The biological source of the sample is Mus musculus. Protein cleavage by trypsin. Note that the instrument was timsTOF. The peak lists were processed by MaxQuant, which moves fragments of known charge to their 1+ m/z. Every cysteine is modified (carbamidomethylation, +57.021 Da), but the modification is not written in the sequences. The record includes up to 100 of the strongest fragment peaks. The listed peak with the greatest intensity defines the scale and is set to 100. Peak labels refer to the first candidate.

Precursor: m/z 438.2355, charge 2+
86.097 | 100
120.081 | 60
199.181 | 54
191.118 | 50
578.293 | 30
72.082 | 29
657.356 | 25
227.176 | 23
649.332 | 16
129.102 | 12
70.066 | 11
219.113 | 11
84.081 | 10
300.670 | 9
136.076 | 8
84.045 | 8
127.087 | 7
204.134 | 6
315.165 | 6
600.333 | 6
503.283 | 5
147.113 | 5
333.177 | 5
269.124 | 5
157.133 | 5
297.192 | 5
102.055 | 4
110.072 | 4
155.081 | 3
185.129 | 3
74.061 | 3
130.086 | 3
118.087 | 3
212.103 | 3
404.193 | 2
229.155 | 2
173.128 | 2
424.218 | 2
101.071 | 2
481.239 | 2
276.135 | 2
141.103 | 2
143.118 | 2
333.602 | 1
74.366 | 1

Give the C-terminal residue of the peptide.
It is lysine (K).

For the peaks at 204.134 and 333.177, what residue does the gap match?
The peaks are 129.043 apart, matching glutamate (E) with residue mass 129.043.

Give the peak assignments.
[(70.066, "P immonium"), (84.045, "E-H2O immonium"), (84.081, "K-NH3 immonium"), (86.097, "L/I immonium"), (102.055, "E immonium"), (120.081, "F immonium"), (127.087, "int GP-CO"), (129.102, "y1-H2O+"), (130.086, "y1-NH3+"), (147.113, "y1+"), (155.081, "int GP"), (191.118, "a2+"), (204.134, "y2+"), (212.103, "int GPG"), (219.113, "b2+"), (276.135, "b3+"), (300.670, "y6++"), (315.165, "y3-H2O+"), (333.177, "y3+"), (503.283, "y5+"), (600.333, "y6+"), (657.356, "y7+")]

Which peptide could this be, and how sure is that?
1. AFGPGIEGK [99%]

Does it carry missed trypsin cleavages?
Zero missed sites.